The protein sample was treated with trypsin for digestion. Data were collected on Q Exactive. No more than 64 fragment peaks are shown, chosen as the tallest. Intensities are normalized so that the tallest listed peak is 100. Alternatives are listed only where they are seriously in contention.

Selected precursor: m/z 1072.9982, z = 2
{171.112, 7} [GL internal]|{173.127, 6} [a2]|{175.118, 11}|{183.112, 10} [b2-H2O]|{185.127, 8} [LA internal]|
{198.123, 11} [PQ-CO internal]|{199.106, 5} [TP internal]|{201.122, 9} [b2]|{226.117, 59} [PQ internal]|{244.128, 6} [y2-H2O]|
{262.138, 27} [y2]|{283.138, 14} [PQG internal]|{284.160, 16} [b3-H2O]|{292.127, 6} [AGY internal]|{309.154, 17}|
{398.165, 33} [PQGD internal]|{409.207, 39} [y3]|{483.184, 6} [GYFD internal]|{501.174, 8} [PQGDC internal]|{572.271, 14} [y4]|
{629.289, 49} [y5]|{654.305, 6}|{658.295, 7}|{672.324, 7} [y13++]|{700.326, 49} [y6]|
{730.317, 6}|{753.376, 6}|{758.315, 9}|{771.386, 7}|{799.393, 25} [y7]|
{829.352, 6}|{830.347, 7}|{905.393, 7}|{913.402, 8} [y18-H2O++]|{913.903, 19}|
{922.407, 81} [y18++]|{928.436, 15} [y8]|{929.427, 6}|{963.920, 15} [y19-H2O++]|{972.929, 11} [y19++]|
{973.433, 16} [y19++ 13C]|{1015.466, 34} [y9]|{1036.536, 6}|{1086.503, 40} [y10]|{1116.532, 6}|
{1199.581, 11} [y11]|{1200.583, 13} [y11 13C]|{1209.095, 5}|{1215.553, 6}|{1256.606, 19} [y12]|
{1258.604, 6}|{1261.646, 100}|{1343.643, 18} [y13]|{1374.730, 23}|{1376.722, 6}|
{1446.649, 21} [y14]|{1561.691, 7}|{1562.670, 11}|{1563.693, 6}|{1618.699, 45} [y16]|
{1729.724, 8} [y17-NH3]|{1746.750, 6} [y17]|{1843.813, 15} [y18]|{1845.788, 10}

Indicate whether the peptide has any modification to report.
No modifications to list.

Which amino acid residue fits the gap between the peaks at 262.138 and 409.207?
Gap 147.069: phenylalanine (F), residue mass 147.068.

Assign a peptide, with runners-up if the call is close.
LSTPQGDCSGLASEVAGYFDK
Chance of being right: 0.99
Alternative assignments: n/a

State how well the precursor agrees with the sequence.
The calculated m/z comes out at 1072.9939, for an error of +4.0 ppm.